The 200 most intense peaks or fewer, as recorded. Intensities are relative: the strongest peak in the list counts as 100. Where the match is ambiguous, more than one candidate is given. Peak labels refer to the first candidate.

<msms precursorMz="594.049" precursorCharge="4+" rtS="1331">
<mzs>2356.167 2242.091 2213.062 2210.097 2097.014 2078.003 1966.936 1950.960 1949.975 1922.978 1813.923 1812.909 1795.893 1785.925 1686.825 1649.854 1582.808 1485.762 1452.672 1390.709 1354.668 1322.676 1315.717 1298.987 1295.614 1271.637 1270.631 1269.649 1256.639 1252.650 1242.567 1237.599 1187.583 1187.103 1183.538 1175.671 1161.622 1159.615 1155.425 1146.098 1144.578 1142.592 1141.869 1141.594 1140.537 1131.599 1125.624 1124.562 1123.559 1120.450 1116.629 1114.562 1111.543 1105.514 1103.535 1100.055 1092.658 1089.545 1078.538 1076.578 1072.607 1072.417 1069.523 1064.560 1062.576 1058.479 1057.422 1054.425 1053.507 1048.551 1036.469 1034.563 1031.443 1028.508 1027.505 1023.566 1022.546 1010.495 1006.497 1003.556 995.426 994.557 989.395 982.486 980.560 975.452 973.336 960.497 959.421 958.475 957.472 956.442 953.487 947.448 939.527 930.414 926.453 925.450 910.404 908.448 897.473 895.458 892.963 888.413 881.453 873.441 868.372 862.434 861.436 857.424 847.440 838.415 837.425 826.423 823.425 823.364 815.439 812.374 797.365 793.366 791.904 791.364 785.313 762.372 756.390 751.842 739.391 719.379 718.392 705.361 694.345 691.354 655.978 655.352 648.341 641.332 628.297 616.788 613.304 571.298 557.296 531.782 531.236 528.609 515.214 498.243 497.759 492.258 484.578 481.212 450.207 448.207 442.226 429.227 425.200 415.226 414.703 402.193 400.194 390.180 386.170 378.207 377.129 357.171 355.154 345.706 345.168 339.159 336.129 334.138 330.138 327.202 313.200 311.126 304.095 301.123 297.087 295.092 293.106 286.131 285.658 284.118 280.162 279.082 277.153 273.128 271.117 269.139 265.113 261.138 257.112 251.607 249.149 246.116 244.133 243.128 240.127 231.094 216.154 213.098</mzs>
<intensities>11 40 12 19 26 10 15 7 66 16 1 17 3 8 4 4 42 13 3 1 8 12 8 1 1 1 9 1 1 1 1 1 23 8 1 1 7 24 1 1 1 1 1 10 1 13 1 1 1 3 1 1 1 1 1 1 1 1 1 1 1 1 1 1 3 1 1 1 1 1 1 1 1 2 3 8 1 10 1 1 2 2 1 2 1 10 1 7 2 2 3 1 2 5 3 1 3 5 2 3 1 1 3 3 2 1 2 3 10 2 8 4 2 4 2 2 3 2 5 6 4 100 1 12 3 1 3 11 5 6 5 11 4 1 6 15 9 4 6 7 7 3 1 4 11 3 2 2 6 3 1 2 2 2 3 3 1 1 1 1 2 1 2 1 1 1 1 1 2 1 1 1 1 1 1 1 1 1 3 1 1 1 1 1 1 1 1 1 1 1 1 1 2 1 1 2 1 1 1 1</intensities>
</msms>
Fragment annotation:
y2 +EI: 261.138
y9: 1141.594
y9 2+: 571.298
y10 +E: 1270.631
y12 +SK: 1485.762
y13 +P: 1582.808
y13 2+: 791.904
y18: 2097.014
y19 +L: 2210.097
b2 +YL: 277.153
b7: 791.364
b8 +P: 888.413
b9 +S: 975.452
b10 +K: 1103.535
b11 2+ +E: 616.788
b15 2+: 857.424
b16 +V: 1812.909
b17 +H: 1949.975
b19 +YE: 2242.091
y2-H2O: 243.128
y7-H2O: 897.473
y8-NH3: 1027.505
y11-NH3 2+: 691.354
b16-NH3: 1795.893
a9: 947.448
internal YE-CO: 265.113
internal HY-CO: 273.128
internal YE: 293.106
internal HY: 301.123
internal SKE: 345.168
internal RGGD: 386.170
internal VHY: 400.194
internal PSKE: 442.226
internal PERVVH: 718.392
y2-H2O iso1: 244.133
y8-NH3 iso1: 1028.508
y9 iso1: 1142.592
y10 iso1: 1271.637
b16 iso1: 1813.923
b17 iso1: 1950.960
Top hit: YLERGGDPSKEPERVVHYEI
P(correct): 99%
Not ruled out: none in contention
Mods: none
Backbone bonds with an ion: 12 of 19
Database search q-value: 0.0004
Neutral mass: 2372.167 Da
Residues the ladder does not order: E3-D7, P12-V15

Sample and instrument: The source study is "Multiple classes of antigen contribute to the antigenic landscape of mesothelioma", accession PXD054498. This sample is of Homo sapiens origin. Sample conditions: material: pleural effusion cells; clinical group: epithelioid malignant pleural mesothelioma; extract: HLA class I peptides (W6/32 immunoprecipitation). Digestion protocol: none (no protease). The instrument was Bruker Daltonics timsTOF series.